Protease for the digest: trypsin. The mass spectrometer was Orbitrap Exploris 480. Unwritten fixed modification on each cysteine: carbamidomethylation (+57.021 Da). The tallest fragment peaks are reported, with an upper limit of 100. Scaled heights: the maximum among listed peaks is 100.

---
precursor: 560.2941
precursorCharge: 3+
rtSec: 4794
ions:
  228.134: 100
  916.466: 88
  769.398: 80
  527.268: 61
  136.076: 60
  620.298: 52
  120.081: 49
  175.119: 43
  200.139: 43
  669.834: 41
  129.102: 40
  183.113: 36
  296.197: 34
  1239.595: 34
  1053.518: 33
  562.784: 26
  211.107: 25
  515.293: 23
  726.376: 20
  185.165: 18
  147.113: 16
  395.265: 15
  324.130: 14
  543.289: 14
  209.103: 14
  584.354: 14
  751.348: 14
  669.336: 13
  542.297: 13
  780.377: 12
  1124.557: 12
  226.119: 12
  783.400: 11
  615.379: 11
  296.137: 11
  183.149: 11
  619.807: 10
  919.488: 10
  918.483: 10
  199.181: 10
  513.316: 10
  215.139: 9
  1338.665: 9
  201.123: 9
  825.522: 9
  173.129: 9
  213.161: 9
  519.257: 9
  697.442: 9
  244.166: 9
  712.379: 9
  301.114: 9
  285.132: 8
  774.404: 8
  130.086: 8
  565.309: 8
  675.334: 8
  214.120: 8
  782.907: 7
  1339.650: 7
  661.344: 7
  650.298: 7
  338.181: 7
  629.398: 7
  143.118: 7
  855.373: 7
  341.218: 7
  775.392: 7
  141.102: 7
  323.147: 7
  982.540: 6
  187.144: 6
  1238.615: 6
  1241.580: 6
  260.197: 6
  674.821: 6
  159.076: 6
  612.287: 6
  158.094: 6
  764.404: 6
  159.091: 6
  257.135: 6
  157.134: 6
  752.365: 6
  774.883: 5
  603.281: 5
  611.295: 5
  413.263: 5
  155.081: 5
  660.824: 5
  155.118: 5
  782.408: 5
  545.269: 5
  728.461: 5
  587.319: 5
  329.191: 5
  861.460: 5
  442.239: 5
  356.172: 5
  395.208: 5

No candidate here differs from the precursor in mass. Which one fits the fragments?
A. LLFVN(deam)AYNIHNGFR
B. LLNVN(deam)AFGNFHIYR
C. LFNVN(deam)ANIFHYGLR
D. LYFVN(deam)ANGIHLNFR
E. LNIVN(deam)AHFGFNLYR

Option E. Matches among the b and y ions: 2 for A, 12 for B, 2 for C, 2 for D and 18 for E.

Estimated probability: 0.99
Matched peaks: 228.134 b(2) | 916.466 y(7) | 769.398 y(6) | 527.268 y(8)^2 | 136.076 imm Y | 620.298 y(10)^2 | 120.081 imm F | 175.119 y(1) | 200.139 a(2) | 669.834 y(11)^2 | 1239.595 y(10) | 1053.518 y(8) | 562.784 y(9)^2 | 211.107 b(2)-NH3 | 726.376 y(12)^2 | 185.165 int IV-CO | 324.130 int N(deam)AH | 209.103 int AH | 1124.557 y(9) | 783.400 y(13)^2 | 1338.665 y(11) | 213.161 int IV | 712.379 y(5) | 285.132 int HF | 565.309 y(4) | 338.181 y(2) | 341.218 b(3) | 775.392 y(13)-NH3^2 M+1 | 158.094 y(1)-NH3 | 752.365 y(6)-NH3 | 774.883 y(13)-NH3^2 | 356.172 int AHF